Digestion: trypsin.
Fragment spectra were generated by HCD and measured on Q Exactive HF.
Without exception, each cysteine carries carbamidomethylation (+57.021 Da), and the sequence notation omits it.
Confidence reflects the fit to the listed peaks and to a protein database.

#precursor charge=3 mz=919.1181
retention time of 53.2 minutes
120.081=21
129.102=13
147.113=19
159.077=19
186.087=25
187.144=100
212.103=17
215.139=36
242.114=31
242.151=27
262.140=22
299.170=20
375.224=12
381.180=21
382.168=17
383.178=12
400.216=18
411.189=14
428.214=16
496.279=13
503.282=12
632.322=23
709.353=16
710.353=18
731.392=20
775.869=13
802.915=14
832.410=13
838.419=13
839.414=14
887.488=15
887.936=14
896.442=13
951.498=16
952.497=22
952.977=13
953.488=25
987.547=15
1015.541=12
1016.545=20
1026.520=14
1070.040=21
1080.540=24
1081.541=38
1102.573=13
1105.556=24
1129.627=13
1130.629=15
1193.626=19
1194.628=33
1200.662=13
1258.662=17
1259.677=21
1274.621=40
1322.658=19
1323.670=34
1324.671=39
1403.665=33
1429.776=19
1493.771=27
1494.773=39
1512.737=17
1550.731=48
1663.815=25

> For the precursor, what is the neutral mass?
Applying (m/z − 1.00728) × 3 yields 2754.332 Da.

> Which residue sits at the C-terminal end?
That is lysine (K).

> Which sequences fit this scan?
1) GTTGTQASFLQLFEGDDQKVEQLDK - 0.99

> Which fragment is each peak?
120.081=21 immonium F
129.102=13 y1-H2O
147.113=19 y1
159.077=19 b2
186.087=25 ?
187.144=100 ?
212.103=17 ?
215.139=36 ?
242.114=31 b3-H2O
242.151=27 ?
262.140=22 y2
299.170=20 ?
375.224=12 y3
381.180=21 ?
382.168=17 ?
383.178=12 ?
400.216=18 ?
411.189=14 ?
428.214=16 ?
496.279=13 ?
503.282=12 y4
632.322=23 y5
709.353=16 ?
710.353=18 ?
731.392=20 y6
775.869=13 y13++
802.915=14 ?
832.410=13 y14++
838.419=13 ?
839.414=14 ?
887.488=15 ?
887.936=14 y15-NH3++
896.442=13 y15++
951.498=16 ?
952.497=22 ?
952.977=13 y16++
953.488=25 ?
987.547=15 y8
1015.541=12 ?
1016.545=20 ?
1026.520=14 y17++
1070.040=21 y18++
1080.540=24 ?
1081.541=38 ?
1102.573=13 y9
1105.556=24 y19++
1129.627=13 ?
1130.629=15 ?
1193.626=19 ?
1194.628=33 ?
1200.662=13 ?
1258.662=17 ?
1259.677=21 ?
1274.621=40 y11
1322.658=19 ?
1323.670=34 ?
1324.671=39 ?
1403.665=33 y12
1429.776=19 ?
1493.771=27 ?
1494.773=39 ?
1512.737=17 ?
1550.731=48 y13
1663.815=25 y14

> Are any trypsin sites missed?
The sequence shows 1: after K19.

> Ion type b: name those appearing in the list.
b2.

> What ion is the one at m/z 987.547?
mz=987.547; ion=y8; description=the last 8 residues (QKVEQLDK), charge 1+

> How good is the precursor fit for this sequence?
The calculated m/z equals 919.1189; accordingly, the error equals -0.9 ppm.